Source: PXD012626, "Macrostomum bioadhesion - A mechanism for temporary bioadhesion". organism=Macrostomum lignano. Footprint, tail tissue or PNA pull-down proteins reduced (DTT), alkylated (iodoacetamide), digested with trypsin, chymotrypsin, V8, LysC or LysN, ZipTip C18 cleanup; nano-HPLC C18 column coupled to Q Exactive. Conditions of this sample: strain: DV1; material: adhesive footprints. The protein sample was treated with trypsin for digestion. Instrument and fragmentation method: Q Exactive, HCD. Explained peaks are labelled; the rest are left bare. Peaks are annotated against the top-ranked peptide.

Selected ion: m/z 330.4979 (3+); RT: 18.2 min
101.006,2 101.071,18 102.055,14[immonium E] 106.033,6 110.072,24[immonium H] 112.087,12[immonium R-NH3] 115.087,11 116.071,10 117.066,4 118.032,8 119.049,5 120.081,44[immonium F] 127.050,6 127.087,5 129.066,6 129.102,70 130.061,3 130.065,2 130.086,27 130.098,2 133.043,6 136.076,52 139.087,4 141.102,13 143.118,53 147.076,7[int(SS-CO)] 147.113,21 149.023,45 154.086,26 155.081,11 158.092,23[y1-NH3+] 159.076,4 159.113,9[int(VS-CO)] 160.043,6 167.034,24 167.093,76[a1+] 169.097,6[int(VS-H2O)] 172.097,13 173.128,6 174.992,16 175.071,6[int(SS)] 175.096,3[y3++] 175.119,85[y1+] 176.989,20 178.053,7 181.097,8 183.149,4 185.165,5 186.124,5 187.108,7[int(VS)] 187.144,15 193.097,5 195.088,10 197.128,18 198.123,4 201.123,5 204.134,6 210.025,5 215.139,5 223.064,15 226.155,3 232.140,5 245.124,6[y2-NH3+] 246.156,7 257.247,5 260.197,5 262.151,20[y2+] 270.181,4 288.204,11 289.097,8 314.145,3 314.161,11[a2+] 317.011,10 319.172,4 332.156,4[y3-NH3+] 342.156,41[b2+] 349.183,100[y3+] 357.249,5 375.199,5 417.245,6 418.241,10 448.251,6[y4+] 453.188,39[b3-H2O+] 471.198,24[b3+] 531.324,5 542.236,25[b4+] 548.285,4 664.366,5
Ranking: {"H[Carbamidomethyl]FEAVSSR": 0.75, "[Carbamidomethyl]-HFEAVSSR": 0.10}
The peaks do not settle the modification site.